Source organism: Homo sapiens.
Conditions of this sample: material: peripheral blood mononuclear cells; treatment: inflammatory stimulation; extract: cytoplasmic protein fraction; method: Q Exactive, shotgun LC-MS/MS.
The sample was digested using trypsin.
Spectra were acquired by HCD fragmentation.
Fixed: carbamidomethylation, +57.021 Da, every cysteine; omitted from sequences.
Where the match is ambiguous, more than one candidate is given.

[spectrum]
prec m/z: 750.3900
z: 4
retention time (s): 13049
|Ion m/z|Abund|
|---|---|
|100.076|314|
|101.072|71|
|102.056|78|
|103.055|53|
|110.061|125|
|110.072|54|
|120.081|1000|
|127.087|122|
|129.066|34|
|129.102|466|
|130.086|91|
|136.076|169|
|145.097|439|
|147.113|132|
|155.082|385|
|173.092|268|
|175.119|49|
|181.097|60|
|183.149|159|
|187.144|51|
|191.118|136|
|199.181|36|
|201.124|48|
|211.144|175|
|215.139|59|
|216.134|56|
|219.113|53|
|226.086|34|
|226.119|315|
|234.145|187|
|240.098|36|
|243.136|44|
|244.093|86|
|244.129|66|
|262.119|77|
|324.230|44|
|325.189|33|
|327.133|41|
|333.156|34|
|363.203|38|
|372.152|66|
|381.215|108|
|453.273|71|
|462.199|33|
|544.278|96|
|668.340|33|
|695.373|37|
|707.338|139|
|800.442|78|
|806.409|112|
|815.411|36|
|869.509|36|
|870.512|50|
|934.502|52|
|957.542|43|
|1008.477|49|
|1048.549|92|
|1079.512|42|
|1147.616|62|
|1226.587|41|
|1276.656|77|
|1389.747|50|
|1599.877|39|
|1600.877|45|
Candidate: ATAFNEQVDKFFPLIEVNKVYYFSK selected as M+1 (confidence 85%)
Molecular formula: C144H209N31O39; Explained intensity: 81%; From protein: Replication protein A 70 kDa DNA-binding subunit (RPA1, P27694); Neutral mass: 2997.531 Da (M+1 peak); Order not fixed by the main ion series: A1-T2, F4-F12, P13-L14
What each peak is: y1 147.113 | y2 234.145 | y3 381.215 | y4 544.278 | y5 707.338 | y6 806.409 | y7 934.502 | y8 1048.549 | y9 1147.616 | y10 1276.656 | y11 1389.747 | y11^2+ 695.373 | y13 1599.877 | y13^2+ 800.442 | b2 173.092 | b3 244.129 | y1-18 129.102 | y1-17 130.086 | y3-18 363.203 | b2-18 155.082 | b3-18 226.119 | a2 145.097 | a3 216.134 | PL-28 internal 183.149 | AF-28 internal 191.118 | PL internal 211.144 | IE-28 internal 215.139 | AF internal 219.113 | IE internal 243.136 | NE internal 244.093 | FN internal 262.119 | PLI internal 324.230 | YY internal 327.133 | AFN internal 333.156 | NEQ internal 372.152 | PLIE internal 453.273 | AFNE internal 462.199 | imm Q 101.072 | imm E 102.056 | imm F 120.081 | imm Y 136.076 | y13 iso1 1600.877